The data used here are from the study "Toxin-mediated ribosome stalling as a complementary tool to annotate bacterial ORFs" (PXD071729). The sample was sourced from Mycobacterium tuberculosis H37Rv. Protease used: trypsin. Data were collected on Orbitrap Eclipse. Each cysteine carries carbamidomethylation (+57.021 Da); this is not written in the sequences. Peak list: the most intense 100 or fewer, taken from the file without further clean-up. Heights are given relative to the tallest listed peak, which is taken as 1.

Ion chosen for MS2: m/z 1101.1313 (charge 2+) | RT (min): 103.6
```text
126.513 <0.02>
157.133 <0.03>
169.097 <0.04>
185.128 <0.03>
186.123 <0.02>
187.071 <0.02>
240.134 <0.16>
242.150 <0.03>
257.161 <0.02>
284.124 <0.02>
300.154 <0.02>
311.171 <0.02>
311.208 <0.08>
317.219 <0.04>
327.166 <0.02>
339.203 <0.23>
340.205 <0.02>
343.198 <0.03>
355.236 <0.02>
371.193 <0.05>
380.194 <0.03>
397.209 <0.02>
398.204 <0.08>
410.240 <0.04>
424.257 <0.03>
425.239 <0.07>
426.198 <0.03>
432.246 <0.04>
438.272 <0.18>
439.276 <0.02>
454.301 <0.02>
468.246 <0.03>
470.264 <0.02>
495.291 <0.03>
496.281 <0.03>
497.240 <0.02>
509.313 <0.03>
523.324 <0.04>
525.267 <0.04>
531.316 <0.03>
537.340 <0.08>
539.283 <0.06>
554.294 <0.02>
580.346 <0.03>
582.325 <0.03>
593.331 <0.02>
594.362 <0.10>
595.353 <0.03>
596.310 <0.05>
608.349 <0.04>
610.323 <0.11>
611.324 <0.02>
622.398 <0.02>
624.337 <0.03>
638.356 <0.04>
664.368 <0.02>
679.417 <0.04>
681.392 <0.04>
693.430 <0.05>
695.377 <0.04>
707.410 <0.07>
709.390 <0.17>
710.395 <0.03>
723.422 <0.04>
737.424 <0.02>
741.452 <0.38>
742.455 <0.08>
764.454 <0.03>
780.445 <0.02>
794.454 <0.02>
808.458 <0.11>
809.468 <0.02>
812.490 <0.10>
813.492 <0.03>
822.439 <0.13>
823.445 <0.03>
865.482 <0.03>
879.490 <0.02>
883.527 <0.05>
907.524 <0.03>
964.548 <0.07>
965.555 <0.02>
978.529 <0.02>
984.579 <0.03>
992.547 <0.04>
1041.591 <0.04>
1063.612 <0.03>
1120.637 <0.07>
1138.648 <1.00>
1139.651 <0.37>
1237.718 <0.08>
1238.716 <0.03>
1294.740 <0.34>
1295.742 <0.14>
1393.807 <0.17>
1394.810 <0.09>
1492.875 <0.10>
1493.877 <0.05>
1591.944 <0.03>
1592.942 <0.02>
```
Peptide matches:
#1 ALGEPAAVVVGVPGTAAPLVDGLK | 0.99
Mods: none
Calculated mass: 2200.2467 Da
Protein: Electron transfer flavoprotein subunit alpha (etfA, P9WNG9)
Protein's organism: Mycobacterium tuberculosis
Stretches of unproven order: A1-L2, P18-L19, G22-K24
Explained peaks:
157.133  a(2)
169.097  int. PA
185.128  b(2)
187.071  int. GE
240.134  int. PAA
242.150  b(3)
284.124  int. GEP
300.154  int. LGE
311.171  int. GVPG
317.219  y(3)
327.166  int. PGTA
339.203  int. PAAV
340.205  int. PAAV isotope
343.198  a(4)
355.236  int. VVVG
371.193  b(4)
397.209  int. LGEP
398.204  int. PGTAA
425.239  int. PLVD
432.246  y(4)
438.272  int. PAAVV
439.276  int. PAAVV isotope
468.246  b(5)
531.316  y(5)
537.340  int. PAAVVV
539.283  b(6)
582.325  a(7)
610.323  b(7)
611.324  b(7) isotope
681.392  a(8)
709.390  b(8)
710.395  b(8) isotope
741.452  y(7)
742.455  y(7) isotope
808.458  b(9)
809.468  b(9) isotope
812.490  y(8)
813.492  y(8) isotope
883.527  y(9)
907.524  b(10)
964.548  b(11)
965.555  b(11) isotope
984.579  y(10)
1041.591  y(11)
1063.612  b(12)
1120.637  y(12)-18
1138.648  y(12)
1139.651  y(12) isotope
1237.718  y(13)
1238.716  y(13) isotope
1294.740  y(14)
1295.742  y(14) isotope
1393.807  y(15)
1394.810  y(15) isotope
1492.875  y(16)
1493.877  y(16) isotope
1591.944  y(17)
1592.942  y(17) isotope